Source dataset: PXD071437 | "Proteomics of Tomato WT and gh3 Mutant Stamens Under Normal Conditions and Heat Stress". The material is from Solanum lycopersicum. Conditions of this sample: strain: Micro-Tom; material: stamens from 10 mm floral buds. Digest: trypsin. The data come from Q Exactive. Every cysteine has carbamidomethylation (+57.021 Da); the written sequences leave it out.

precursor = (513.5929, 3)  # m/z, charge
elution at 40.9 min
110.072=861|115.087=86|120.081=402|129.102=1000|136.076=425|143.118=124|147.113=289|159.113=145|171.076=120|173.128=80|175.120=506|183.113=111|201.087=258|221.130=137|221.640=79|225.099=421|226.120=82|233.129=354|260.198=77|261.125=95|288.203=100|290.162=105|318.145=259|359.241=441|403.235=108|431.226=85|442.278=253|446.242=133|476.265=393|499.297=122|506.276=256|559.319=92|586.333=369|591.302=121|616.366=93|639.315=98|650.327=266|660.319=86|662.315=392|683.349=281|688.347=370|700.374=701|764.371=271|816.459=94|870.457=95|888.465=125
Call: TDKPYGINGSM[Oxidation]ALR - 0.99
Chemical formula: C65H107N19O22S
Theoretical neutral mass: 1537.7559 Da
Bond coverage: 7 of 13
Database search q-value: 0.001
Observed mass: 1537.757 Da
Peak annotations:
- 136.076: imm(Y)
- 175.120: y1
- 288.203: y2
- 318.145: int. PYG
- 359.241: y3
- 431.226: int. PYGI
- 442.278: y4-CH4SO
- 446.242: int. KPYG
- 506.276: y4
- 586.333: y6-CH4SO
- 650.327: y6
- 662.315: b6
- 700.374: y7-CH4SO
- 764.371: y7